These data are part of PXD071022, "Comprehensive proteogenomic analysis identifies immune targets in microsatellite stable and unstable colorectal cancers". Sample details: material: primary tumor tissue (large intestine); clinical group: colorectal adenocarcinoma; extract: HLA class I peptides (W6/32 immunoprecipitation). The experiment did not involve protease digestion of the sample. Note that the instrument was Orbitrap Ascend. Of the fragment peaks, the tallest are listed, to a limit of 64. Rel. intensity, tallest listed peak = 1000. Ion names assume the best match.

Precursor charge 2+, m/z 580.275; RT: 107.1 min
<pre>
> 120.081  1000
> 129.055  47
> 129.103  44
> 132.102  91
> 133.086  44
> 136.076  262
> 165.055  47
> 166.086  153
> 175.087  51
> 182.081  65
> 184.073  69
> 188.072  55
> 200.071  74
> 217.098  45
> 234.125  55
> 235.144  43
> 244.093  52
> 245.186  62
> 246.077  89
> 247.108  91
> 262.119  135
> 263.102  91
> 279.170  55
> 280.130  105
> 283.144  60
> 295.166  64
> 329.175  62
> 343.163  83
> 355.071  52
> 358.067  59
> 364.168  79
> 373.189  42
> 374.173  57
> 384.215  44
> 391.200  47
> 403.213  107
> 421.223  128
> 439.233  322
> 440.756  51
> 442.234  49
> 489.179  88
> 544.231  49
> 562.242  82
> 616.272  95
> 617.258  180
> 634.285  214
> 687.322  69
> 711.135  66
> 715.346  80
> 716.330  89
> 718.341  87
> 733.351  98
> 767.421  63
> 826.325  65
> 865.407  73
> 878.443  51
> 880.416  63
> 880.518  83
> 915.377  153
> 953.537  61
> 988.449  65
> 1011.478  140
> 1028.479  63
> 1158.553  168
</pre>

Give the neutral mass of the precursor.
(m/z − 1.00728) × 2 = 1158.535 Da.

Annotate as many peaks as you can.
166.09 y1, 280.13 y2, 391.20 b3, 634.29 b5, 733.35 b6, 880.42 b7, 262.12 y2-H2O, 263.10 y2-NH3, 373.19 b3-H2O, 374.17 b3-NH3, 616.27 b5-H2O, 617.26 b5-NH3, 715.35 b6-H2O, 716.33 b6-NH3, 244.09 int. NE, 343.16 int. VNE, 120.08 Imm-F, 136.08 Imm-Y

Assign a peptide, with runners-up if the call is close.
QYVNEVFNF [firm]

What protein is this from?
Protein Aster-B (GRAMD1B, Q3KR37), residues 375 to 383.

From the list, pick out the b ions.
b3, b5, b6 and b7.

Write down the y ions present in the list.
y1 and y2.

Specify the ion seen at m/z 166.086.
For m/z 166.086, the assignment is y1: the last residue (F), charge 1+.